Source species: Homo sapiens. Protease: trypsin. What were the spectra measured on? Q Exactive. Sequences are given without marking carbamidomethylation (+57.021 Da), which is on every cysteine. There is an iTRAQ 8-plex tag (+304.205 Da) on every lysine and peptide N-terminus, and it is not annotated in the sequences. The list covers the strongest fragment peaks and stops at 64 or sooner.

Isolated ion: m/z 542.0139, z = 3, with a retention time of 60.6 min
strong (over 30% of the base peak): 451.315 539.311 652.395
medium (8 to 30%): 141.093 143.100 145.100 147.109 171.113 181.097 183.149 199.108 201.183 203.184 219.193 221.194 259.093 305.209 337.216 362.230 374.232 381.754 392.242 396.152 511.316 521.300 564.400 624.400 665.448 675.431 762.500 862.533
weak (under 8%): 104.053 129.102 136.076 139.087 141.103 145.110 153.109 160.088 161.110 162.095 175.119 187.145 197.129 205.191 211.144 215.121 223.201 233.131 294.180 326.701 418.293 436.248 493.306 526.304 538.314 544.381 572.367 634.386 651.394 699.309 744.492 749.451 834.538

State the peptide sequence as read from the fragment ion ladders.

In neutral form, the 3+ precursor at m/z 542.0139 has a mass of 1623.020 Da.

y fragments, read from the C-terminus, starting with one water and one proton (19.018):
y1 451.315: +432.297 = K(+304.21)
y2 564.400: +113.085 = L/I
y3 665.448: +101.048 = T
y4 762.500: +97.052 = P
Step from the final y ion to the whole peptide (MH+): 861.53 = a gap, not read here

In the b series, reading runs from the N-terminus and begins at a proton (1.007):
b1 392.242: +391.235 = S with the terminal +304.21
b2 539.311: +147.069 = F
b3 652.395: +113.084 = L/I
b4 749.451: +97.056 = P
b5 862.533: +113.082 = L/I

We match the spectrum to SFLPLPTIK, calculated mass 1623.022 Da. Telling L from I takes more than these masses.

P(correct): 99%
Fragment annotation:
PT-CO internal: 171.113
PT-H2O internal: 181.097
LP-CO internal: 183.149
PT internal: 199.108
LP internal: 211.144
whole tag: 305.209
y(4)^2+: 381.754
b(1): 392.242
y(1): 451.315
a(2): 511.316
b(2)-H2O: 521.300
b(2): 539.311
y(2): 564.400
a(3): 624.400
b(3)-H2O: 634.386
b(3): 652.395
y(3): 665.448
y(4)-H2O: 744.492
b(4): 749.451
y(4): 762.500
a(5): 834.538
b(5): 862.533